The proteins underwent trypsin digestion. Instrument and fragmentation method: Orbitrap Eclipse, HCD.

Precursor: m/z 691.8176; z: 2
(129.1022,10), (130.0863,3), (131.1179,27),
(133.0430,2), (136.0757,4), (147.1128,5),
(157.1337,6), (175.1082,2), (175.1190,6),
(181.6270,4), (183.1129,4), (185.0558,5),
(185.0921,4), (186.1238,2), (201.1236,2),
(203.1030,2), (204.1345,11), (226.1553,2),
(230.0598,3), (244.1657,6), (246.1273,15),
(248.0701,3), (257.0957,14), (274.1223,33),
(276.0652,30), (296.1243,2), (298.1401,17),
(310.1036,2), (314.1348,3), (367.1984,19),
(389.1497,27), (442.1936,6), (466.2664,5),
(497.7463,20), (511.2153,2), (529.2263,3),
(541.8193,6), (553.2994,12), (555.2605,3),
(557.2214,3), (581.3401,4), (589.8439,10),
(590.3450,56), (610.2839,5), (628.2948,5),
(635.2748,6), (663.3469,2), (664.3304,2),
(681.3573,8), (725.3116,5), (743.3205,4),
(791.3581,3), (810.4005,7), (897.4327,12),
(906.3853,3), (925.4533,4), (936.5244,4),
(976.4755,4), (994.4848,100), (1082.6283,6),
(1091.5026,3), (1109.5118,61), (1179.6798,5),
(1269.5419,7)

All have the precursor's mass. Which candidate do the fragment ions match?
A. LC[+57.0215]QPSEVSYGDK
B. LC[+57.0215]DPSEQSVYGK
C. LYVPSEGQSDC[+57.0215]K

B: LC[+57.0215]DPSEQSVYGK. The matched b and y ions number 6 for A, 16 for B and 3 for C.

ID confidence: very high
Fragment matches: 147.1128 [y1] | 204.1345 [y2] | 367.1984 [y3] | 466.2664 [y4] | 553.2994 [y5] | 681.3573 [y6] | 810.4005 [y7] | 897.4327 [y8] | 994.4848 [y9] | 497.7463 [y9^2] | 1109.5118 [y10] | 555.2605 [y10^2] | 1269.5419 [y11] | 635.2748 [y11^2] | 274.1223 [b2] | 389.1497 [b3] | 129.1022 [y1-18] | 130.0863 [y1-17] | 186.1238 [y2-18] | 663.3469 [y6-18] | 664.3304 [y6-17] | 976.4755 [y9-18] | 1091.5026 [y10-18] | 246.1273 [a2] | 185.0921 [internal-PS] | 248.0701 [internal-C[+57.0215]D-28] | 276.0652 [internal-C[+57.0215]D] | 296.1243 [internal-PSE-18] | 314.1348 [internal-PSE] | 442.1936 [internal-PSEQ] | 529.2263 [internal-PSEQS] | 628.2948 [internal-PSEQSV] | 133.0430 [Imm-C(cam)] | 136.0757 [Imm-Y]